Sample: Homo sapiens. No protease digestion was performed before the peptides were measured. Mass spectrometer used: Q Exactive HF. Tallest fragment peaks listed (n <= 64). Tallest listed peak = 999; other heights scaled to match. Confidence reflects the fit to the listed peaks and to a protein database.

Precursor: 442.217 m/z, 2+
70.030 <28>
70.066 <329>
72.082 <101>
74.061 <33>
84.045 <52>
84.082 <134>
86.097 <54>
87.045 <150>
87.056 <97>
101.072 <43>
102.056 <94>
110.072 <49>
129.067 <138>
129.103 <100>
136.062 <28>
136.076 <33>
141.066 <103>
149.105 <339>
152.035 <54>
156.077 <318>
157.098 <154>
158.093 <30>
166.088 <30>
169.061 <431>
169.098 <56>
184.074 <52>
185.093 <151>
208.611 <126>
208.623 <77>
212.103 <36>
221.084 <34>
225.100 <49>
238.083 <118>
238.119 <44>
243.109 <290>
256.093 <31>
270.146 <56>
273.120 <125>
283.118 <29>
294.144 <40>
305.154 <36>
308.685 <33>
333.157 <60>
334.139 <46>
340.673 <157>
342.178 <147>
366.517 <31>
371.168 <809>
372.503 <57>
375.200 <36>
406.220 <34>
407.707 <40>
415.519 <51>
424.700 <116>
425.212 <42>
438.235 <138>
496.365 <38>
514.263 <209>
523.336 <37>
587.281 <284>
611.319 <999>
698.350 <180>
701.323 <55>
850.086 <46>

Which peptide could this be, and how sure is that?
GQSPATVSH (confidence 0.99)

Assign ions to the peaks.
Imm-P at 70.066; Imm-V at 72.082; Imm-T at 74.061; Imm-Q-NH3 at 84.045; Imm-Q at 101.072; Imm-H at 110.072; y1+ at 156.077; internal-SP-CO at 157.098; a2+ at 158.093; b2-NH3+ at 169.061; internal-PA at 169.098; internal-SP at 185.093; y2-H2O+ at 225.100; y2+ at 243.109; b3-NH3+ at 256.093; internal-PAT at 270.146; b3+ at 273.120; y7-H2O++ at 340.673; y3+ at 342.178; y4-H2O+ at 425.212; y5+ at 514.263; y6+ at 611.319; y7+ at 698.350

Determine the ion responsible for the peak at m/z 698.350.
The ion y7+ gives the peak at m/z 698.350; it corresponds to the last 7 residues (SPATVSH), charge 1+.

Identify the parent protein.
Dihydropyrimidine dehydrogenase [NADP(+)] (DPYD, Q12882), residues 851 to 859.